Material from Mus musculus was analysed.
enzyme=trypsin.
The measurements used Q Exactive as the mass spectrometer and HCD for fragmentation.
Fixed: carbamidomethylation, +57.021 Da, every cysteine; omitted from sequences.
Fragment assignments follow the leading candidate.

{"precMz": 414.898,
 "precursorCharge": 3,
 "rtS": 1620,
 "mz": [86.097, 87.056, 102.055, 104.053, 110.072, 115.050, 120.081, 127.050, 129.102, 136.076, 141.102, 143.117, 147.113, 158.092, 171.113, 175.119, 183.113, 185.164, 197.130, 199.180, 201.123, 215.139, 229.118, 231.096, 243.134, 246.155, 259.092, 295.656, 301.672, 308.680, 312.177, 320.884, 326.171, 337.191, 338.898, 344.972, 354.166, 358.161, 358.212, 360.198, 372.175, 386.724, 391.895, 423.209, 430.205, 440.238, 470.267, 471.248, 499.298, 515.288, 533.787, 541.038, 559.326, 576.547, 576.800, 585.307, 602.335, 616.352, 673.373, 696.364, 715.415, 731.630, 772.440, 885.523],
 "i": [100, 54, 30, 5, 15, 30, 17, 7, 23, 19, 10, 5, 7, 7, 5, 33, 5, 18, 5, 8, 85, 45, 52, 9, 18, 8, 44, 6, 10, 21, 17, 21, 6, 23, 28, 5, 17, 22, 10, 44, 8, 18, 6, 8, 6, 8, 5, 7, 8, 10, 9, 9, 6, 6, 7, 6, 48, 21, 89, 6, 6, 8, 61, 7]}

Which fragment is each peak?
175.119 = y1 +R; 246.155 = y2 +A; 360.198 = y3 +N; 602.335 = y4 +K(gg); 301.672 = y4^2; 673.373 = y5 +A; 337.191 = y5^2; 772.440 = y6 +V; 386.724 = y6^2; 885.523 = y7 +I; 229.118 = b2 +VE; 358.161 = b3 +E; 471.248 = b4 +I; 158.092 = y1-17; 585.307 = y4-17; 201.123 = a2; 143.117 = int VA-28; 171.113 = int VA; 215.139 = int EI-28; 231.096 = int EE-28; 243.134 = int EI; 259.092 = int EE; 354.166 = int EEI-18; 372.175 = int EEI; 86.097 = immonium L/I; 87.056 = immonium N; 102.055 = immonium E

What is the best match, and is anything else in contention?
VEEIVAK(gg)NAR, very high